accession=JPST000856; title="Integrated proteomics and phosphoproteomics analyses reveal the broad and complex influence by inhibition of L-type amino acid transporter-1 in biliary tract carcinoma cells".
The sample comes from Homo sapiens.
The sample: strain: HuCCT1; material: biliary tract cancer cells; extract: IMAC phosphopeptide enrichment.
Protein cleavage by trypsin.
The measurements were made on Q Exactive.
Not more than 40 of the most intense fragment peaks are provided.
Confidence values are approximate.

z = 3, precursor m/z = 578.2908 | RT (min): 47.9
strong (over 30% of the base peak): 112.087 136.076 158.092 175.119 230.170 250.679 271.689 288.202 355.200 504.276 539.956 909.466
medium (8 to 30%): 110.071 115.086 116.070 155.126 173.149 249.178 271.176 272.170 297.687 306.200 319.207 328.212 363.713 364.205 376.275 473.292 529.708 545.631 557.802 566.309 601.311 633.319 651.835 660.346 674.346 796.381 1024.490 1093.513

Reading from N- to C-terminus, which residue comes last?
R (arginine).

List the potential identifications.
[TMT6plex]-RRS[Phospho]DLYESELR - very high, 99%

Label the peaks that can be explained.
{"112.09": "immonium R-NH3", "136.08": "immonium Y", "158.09": "y1-NH3", "175.12": "y1", "230.17": "cleaved tag", "271.18": "y2-NH3", "271.69": "b2^2+", "288.20": "y2", "306.20": "b3-H3PO4^2+", "363.71": "b4-H3PO4^2+", "504.28": "y4", "545.63": "precursor-H3PO4^3+", "566.31": "b7-H3PO4^2+", "633.32": "y5", "674.35": "b9-H3PO4^2+", "796.38": "y6", "909.47": "y7", "1024.49": "y8", "1093.51": "y9-H3PO4"}

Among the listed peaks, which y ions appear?
y1, y2, y4, y5, y6, y7 and y8.

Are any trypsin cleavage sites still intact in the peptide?
2 (after R1 and R2).